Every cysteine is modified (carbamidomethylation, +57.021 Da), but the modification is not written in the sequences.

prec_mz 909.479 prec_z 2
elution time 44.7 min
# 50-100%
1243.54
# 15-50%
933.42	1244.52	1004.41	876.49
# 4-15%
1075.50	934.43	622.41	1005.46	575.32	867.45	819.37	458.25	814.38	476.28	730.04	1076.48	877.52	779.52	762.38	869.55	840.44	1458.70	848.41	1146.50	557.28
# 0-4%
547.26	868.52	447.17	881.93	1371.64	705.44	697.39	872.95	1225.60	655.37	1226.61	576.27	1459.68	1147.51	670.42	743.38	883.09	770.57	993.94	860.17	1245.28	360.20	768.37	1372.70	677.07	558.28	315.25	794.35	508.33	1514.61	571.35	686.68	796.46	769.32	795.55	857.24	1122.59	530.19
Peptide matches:
#1 FLVSQPAAAGGGGGTASTLR (near certain, 99%)
Molecular formula: C78H128N24O26
Peak assignments:
y15	1243.54
y11	933.42
y15 isotope	1244.52
y12	1004.41
y10	876.49
y13	1075.50
y11 isotope	934.43
y15 2+	622.41
y12 isotope	1005.46
b5	575.32
b9-H2O	867.45
y9	819.37
b8	814.38
y4	476.28
y13 isotope	1076.48
y10 isotope	877.52
y18 2+	779.52
y8	762.38
y17	1458.70
y14	1146.50
b5-H2O	557.28
b4	447.17
y16	1371.64
y7	705.44
y15-H2O	1225.60
b6-NH3	655.37
b5 isotope	576.27
y17 isotope	1459.68
y14 isotope	1147.51
b7	743.38
b3	360.20
y16 isotope	1372.70
b8-H2O	796.46
y5-NH3	530.19

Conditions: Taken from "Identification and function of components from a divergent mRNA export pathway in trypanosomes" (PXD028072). The sample analysed here came from Trypanosoma cruzi Dm28c. The sample: strain: Dm28c; treatment: pull-down bait TcSub2. Peptides were produced with trypsin as the protease. MS/MS acquired on LTQ Orbitrap XL ETD. Low-resolution MS/MS; allow 0.5 m/z on fragment masses.